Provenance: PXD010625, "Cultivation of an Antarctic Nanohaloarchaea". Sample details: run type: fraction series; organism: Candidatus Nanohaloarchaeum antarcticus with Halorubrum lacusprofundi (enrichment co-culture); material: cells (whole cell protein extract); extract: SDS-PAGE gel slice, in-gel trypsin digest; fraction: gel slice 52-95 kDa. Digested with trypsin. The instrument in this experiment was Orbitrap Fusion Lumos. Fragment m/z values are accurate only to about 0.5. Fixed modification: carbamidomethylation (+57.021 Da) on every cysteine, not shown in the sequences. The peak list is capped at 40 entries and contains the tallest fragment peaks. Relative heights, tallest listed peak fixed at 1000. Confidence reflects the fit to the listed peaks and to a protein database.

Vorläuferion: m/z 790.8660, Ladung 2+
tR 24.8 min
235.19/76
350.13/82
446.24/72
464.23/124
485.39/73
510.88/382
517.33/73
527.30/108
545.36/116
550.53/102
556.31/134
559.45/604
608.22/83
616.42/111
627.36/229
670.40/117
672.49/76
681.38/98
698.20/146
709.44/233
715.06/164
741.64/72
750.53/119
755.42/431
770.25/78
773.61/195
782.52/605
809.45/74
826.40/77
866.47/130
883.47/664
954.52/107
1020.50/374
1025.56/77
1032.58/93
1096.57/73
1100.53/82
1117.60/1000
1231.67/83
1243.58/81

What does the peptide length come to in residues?
13 residues long.

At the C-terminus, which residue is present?
It is arginine (R).

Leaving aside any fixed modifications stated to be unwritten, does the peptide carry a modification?
The answer is no.

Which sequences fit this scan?
YGENPHQQAAFYR (very high, 99%)

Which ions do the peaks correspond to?
1117.60 -> y9 | 883.47 -> y7 | 559.45 -> y9 2+ | 755.42 -> y6 | 510.88 -> y8 2+ | 1020.50 -> y8 | 709.44 -> y12 2+ | 627.36 -> y5 | 698.20 -> b6 | 556.31 -> y4 | 866.47 -> y7-NH3 | 464.23 -> b4 | 616.42 -> y10 2+ | 954.52 -> b8 | 1231.67 -> y10 | 1100.53 -> y9-NH3 | 350.13 -> b3 | 1243.58 -> b11 | 826.40 -> b7 | 1025.56 -> b9 | 809.45 -> b7-NH3 | 485.39 -> y3 | 1096.57 -> b10 | 446.24 -> b4-H2O